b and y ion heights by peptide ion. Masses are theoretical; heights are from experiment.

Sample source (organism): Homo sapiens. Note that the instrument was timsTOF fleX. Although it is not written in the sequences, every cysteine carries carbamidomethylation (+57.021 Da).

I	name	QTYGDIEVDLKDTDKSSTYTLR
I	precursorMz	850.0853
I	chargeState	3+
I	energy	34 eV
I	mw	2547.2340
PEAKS
mz[230.114]=80 (b2)
mz[450.198]=94 (b4)
mz[643.815]=39 (y11²⁺)
mz[678.309]=38 (b6)
mz[707.862]=64 (y12²⁺)
mz[740.394]=44 (y6)
mz[821.918]=89 (y14²⁺)
mz[827.426]=43 (y7)
mz[871.452]=96 (y15²⁺)
mz[935.973]=41 (y16²⁺)
mz[1050.029]=33 (y18²⁺)
mz[1078.540]=100 (y19²⁺)
mz[1160.071]=71 (y20²⁺)
mz[1286.622]=53 (y11)
mz[1377.653]=54 (b12)
$$$$

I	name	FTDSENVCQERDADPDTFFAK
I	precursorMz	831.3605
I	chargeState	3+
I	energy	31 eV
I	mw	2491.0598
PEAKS
mz[249.123]=45 (b2)
mz[364.150]=61 (b3)
mz[413.211]=43 (y7²⁺)
mz[451.182]=59 (b4)
mz[580.225]=49 (b5)
mz[613.334]=51 (y5)
mz[641.807]=83 (y11²⁺)
mz[683.788]=79 (b11²⁺)
mz[694.268]=40 (b6)
mz[706.328]=82 (y12²⁺)
mz[741.302]=69 (b12²⁺)
mz[770.357]=53 (y13²⁺)
mz[776.820]=100 (b13²⁺)
mz[793.336]=58 (b7)
mz[825.414]=38 (y7)
mz[834.334]=73 (b14²⁺)
mz[850.373]=68 (y14²⁺)
mz[899.907]=30 (y15²⁺)
mz[940.441]=53 (y8)
mz[953.367]=19 (b8)
mz[956.928]=63 (y16²⁺)
mz[1011.478]=28 (y9)
mz[1021.450]=55 (y17²⁺)
mz[1064.966]=91 (y18²⁺)
mz[1122.479]=61 (y19²⁺)
mz[1126.505]=47 (y10)
mz[1173.003]=68 (y20²⁺)
mz[1173.484]=44 (b20²⁺)
mz[1210.468]=49 (b10)
$$$$

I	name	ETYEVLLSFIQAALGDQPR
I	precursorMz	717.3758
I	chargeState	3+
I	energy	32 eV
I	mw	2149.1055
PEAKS
mz[272.172]=88 (y2)
mz[400.230]=39 (y3)
mz[414.222]=100 (y8²⁺)
mz[515.257]=58 (y4)
mz[523.203]=43 (b4)
mz[534.793]=87 (y10²⁺)
mz[572.279]=91 (y5)
mz[622.272]=32 (b5)
mz[651.844]=58 (y12²⁺)
mz[685.363]=85 (y6)
mz[735.356]=89 (b6)
mz[756.400]=67 (y7)
mz[827.437]=68 (y8)
mz[848.440]=38 (b7)
mz[935.472]=38 (b8)
mz[955.496]=32 (y9)
mz[1068.580]=21 (y10)
mz[1082.540]=21 (b9)
mz[1215.648]=47 (y11)
mz[1302.680]=11 (y12)
$$$$

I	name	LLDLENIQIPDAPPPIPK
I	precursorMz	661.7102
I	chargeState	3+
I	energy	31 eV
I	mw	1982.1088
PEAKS
mz[244.166]=31 (y2)
mz[342.202]=52 (b3)
mz[455.286]=52 (b4)
mz[466.266]=95 (y9²⁺)
mz[551.355]=22 (y5)
mz[584.329]=27 (b5)
mz[648.408]=29 (y6)
mz[698.372]=82 (b6)
mz[719.445]=49 (y7)
mz[811.456]=44 (b7)
mz[834.472]=25 (y8)
mz[931.525]=100 (y9)
mz[935.520]=30 (y17²⁺)
mz[939.515]=34 (b8)
mz[1044.609]=30 (y10)
mz[1052.599]=47 (b9)
mz[1172.667]=38 (y11)
$$$$

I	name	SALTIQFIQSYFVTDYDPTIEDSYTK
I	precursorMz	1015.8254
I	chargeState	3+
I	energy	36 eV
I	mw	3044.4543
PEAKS
mz[272.160]=40 (b3)
mz[373.208]=50 (b4)
mz[486.292]=60 (b5)
mz[498.256]=49 (y4)
mz[527.259]=66 (y9²⁺)
mz[613.283]=98 (y5)
mz[614.351]=100 (b6)
mz[742.325]=51 (y6)
mz[761.419]=46 (b7)
mz[774.341]=65 (y13²⁺)
mz[823.875]=46 (y14²⁺)
mz[855.409]=46 (y7)
mz[874.503]=38 (b8)
mz[897.409]=74 (y15²⁺)
mz[956.457]=54 (y8)
mz[1002.562]=42 (b9)
mz[1053.510]=69 (y9)
mz[1086.486]=41 (y18²⁺)
mz[1089.594]=30 (b10)
mz[1168.537]=26 (y10)
mz[1331.600]=49 (y11)
mz[1446.627]=57 (y12)
mz[1547.675]=41 (y13)
$$$$

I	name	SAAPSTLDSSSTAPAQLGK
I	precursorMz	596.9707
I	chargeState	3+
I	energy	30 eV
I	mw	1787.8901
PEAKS
mz[445.277]=76 (y4)
mz[516.314]=100 (y5)
mz[613.367]=71 (y6)
mz[684.404]=27 (y7)
mz[743.357]=44 (b8)
mz[780.399]=89 (y16²⁺)
mz[785.452]=32 (y8)
mz[959.516]=61 (y10)
$$$$

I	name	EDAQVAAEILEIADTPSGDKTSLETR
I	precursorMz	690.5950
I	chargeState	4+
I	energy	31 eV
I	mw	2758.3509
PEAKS
mz[276.167]=24 (y2)
mz[405.209]=16 (y3)
mz[444.173]=17 (b4)
mz[518.293]=4 (y4)
mz[543.241]=28 (b5)
mz[595.804]=28 (y11²⁺)
mz[605.325]=20 (y5)
mz[614.278]=40 (b6)
mz[646.328]=44 (y12²⁺)
mz[685.315]=22 (b7)
mz[703.842]=23 (y13²⁺)
mz[706.373]=4 (y6)
mz[739.360]=100 (y14²⁺)
mz[795.902]=57 (y15²⁺)
mz[814.358]=31 (b8)
mz[834.468]=21 (y7)
mz[860.423]=16 (y16²⁺)
mz[916.965]=40 (y17²⁺)
mz[927.442]=32 (b9)
mz[973.508]=19 (y18²⁺)
mz[1040.526]=29 (b10)
mz[1093.548]=37 (y10)
mz[1169.568]=9 (b11)
mz[1190.601]=8 (y11)
$$$$

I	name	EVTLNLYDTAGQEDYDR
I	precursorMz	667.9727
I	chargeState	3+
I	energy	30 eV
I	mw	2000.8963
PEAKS
mz[557.293]=49 (b5)
mz[568.236]=78 (y4)
mz[585.239]=100 (y10²⁺)
mz[666.771]=51 (y11²⁺)
mz[670.377]=47 (b6)
mz[697.279]=57 (y5)
mz[833.440]=48 (b7)
mz[882.359]=82 (y7)
mz[1054.444]=91 (y9)
$$$$